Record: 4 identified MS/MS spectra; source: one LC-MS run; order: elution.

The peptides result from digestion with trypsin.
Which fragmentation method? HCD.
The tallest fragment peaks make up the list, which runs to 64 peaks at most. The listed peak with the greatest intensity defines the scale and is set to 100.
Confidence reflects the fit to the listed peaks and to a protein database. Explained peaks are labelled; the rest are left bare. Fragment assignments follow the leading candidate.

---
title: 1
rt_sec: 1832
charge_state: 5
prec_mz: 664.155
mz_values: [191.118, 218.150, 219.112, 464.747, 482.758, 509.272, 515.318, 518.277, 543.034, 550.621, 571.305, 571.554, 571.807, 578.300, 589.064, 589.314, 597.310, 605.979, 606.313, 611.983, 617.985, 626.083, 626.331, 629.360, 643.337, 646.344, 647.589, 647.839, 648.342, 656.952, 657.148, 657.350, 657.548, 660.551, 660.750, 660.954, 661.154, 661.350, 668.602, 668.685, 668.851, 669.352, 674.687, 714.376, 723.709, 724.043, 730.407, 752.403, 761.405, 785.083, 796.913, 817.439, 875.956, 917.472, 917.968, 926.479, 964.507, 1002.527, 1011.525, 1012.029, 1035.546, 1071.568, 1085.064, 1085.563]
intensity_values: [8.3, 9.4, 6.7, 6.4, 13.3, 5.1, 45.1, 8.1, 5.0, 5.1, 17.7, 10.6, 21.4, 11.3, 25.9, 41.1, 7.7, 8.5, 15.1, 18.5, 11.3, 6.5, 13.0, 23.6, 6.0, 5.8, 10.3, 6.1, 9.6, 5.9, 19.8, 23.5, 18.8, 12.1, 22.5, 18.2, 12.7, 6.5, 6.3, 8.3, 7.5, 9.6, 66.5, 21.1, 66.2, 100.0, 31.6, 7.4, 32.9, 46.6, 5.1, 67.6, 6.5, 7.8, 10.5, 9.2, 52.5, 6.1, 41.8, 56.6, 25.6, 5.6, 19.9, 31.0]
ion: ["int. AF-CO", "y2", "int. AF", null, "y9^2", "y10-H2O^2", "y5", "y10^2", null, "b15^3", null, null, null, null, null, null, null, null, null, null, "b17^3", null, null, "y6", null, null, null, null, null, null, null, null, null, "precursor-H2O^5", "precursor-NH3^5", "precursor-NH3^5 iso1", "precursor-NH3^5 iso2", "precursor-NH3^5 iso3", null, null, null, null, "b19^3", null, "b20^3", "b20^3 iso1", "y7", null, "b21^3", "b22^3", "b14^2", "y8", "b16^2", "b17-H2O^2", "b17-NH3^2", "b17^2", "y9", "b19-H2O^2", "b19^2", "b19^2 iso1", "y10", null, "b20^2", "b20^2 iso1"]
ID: KTGQKQLHYVGHSQGTTIGFIAFSTNPSLAK [0.90]
PTMs: none | Elemental formula: C149H234N42O44 | Calculated monoisotopic mass: 3315.7364 Da

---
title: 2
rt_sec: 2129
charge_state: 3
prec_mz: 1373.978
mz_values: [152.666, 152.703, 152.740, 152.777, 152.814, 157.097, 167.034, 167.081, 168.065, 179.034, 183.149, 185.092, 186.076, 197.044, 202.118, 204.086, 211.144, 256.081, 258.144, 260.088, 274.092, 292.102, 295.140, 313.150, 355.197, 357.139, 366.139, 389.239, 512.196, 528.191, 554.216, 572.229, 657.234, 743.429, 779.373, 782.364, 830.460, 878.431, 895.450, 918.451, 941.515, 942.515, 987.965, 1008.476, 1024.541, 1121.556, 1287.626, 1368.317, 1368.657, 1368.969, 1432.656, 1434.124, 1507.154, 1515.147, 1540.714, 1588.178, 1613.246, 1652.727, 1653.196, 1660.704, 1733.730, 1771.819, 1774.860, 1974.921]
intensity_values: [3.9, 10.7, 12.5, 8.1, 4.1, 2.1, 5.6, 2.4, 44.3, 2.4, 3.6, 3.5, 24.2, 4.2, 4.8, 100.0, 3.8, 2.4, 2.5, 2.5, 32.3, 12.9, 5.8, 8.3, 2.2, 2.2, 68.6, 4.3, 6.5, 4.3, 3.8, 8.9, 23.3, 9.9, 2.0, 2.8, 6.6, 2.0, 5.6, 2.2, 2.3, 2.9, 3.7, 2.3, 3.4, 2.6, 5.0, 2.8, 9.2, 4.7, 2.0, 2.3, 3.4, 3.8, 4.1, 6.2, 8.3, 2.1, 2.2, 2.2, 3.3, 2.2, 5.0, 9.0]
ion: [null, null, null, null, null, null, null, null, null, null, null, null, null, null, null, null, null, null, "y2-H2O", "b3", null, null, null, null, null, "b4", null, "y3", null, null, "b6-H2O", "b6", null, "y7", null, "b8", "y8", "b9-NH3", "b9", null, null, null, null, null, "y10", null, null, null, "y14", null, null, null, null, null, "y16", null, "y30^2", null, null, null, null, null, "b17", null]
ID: SGDPSQPLLPQHSSLETQLFC[Carbamidomethyl]EQGDGGTEGHSPSGILEK [0.90]
PTMs: carbamidomethylation on C21 | Elemental formula: C174H271N49O65S | Calculated monoisotopic mass: 4118.9127 Da

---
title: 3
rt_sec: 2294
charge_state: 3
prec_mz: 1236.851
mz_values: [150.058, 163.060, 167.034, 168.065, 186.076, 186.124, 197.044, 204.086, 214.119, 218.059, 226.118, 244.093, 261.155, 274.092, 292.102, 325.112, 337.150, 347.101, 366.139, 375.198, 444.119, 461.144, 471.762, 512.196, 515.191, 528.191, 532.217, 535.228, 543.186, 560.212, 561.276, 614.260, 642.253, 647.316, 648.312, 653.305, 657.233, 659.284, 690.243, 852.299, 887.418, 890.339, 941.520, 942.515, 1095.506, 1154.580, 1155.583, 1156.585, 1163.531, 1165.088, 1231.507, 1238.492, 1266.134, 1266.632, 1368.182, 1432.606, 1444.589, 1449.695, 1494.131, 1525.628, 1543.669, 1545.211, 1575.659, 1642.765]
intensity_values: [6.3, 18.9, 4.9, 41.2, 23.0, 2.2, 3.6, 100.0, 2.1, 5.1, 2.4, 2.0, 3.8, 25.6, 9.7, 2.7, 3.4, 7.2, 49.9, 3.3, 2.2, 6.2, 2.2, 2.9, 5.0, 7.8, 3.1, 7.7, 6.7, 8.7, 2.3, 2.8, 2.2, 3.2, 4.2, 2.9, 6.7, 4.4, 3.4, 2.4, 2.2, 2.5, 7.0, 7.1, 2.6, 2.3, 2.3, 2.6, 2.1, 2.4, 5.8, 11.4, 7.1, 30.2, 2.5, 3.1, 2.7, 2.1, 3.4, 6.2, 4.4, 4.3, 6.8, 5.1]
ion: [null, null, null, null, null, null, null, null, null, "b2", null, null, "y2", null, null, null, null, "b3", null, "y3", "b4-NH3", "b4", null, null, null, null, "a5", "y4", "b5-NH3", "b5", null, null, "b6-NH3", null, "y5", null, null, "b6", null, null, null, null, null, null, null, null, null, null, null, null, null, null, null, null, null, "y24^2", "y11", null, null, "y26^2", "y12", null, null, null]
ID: C[Carbamidomethyl]GENVVGEGTGC[Carbamidomethyl]TAM[Oxidation]DQVFHVDC[Carbamidomethyl]FTC[Carbamidomethyl]IIC[Carbamidomethyl]NNK [0.90]
PTMs: carbamidomethylation on C1, carbamidomethylation on C12, oxidation on M15, carbamidomethylation on C23, carbamidomethylation on C26 and carbamidomethylation on C29 | Elemental formula: C150H234N44O54S6 | Calculated monoisotopic mass: 3707.5241 Da

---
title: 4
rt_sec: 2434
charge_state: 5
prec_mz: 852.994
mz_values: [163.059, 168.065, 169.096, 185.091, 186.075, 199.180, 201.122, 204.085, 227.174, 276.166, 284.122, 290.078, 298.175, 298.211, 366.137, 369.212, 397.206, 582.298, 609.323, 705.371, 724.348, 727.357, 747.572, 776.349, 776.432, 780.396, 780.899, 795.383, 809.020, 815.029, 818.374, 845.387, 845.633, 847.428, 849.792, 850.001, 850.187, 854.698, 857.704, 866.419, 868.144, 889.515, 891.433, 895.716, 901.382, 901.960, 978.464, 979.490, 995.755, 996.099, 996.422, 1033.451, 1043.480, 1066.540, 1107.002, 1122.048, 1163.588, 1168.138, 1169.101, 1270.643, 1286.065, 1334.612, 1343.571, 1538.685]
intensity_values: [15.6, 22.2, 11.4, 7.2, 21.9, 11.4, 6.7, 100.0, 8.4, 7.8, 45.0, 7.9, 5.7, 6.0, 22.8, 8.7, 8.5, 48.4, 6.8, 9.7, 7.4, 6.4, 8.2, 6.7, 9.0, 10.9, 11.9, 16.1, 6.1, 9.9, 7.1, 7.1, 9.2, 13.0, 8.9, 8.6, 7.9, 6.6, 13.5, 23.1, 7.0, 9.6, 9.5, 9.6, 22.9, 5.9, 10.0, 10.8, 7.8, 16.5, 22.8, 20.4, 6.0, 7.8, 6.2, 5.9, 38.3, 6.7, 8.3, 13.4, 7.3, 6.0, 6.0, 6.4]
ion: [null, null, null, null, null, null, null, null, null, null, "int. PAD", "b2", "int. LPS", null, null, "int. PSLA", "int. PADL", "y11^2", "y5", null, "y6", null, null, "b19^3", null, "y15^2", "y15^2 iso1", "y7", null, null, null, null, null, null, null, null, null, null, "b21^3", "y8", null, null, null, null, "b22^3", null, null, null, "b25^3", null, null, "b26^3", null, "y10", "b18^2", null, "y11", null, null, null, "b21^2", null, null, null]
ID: EC[Carbamidomethyl]C[Carbamidomethyl]EKPLLEKSHC[Carbamidomethyl]IAEVENDEMPADLPSLAADFVESK [0.90]
PTMs: carbamidomethylation on C2, carbamidomethylation on C3 and carbamidomethylation on C13 | Elemental formula: C180H286N46O65S4 | Calculated monoisotopic mass: 4259.9371 Da